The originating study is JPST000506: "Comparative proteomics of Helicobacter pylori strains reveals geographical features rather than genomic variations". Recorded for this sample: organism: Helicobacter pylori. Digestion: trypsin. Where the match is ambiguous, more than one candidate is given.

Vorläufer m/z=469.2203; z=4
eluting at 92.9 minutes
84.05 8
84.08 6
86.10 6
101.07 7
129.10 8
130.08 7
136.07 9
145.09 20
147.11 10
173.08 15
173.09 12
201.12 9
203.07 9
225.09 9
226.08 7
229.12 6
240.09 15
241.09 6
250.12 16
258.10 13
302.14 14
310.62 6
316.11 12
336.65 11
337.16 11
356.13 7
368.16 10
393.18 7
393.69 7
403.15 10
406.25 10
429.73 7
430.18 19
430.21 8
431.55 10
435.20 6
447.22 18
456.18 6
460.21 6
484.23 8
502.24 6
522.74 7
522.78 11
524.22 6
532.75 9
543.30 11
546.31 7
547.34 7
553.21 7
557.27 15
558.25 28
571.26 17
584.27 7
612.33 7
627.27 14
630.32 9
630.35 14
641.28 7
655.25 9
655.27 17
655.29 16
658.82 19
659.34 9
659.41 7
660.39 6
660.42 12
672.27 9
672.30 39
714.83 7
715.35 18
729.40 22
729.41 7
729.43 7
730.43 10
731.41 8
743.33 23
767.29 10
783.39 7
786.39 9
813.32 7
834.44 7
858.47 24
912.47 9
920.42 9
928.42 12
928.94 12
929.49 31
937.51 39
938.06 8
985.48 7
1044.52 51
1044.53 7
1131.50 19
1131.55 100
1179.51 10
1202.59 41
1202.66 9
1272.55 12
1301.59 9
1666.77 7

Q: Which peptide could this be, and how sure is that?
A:
* TAEQQNASDAEVSHMKK, 0.99

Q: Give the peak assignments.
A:
  406.25 y3
  543.30 y4
  630.35 y5
  729.41 y6
  429.73 y7^2+
  929.49 y8
  1044.52 y9
  1131.55 y10
  1202.59 y11
  658.82 y12^2+
  173.09 b2
  302.14 b3
  430.18 b4
  558.25 b5
  672.30 b6
  743.33 b7
  612.33 y5-H2O
  912.47 y8-NH3
  557.27 y10-H2O^2+
  655.27 b6-NH3
  813.32 b8-NH3
  403.15 internal-SDAE
  484.23 internal-SHMK
  84.08 imm. K-NH3
  101.07 imm. Q

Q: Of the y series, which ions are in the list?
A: y3, y4, y5, y6, y7, y8, y9, y10, y11 and y12.

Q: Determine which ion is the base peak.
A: m/z 1131.55 = y10; the last 10 residues (SDAEVSHMKK), charge 1+.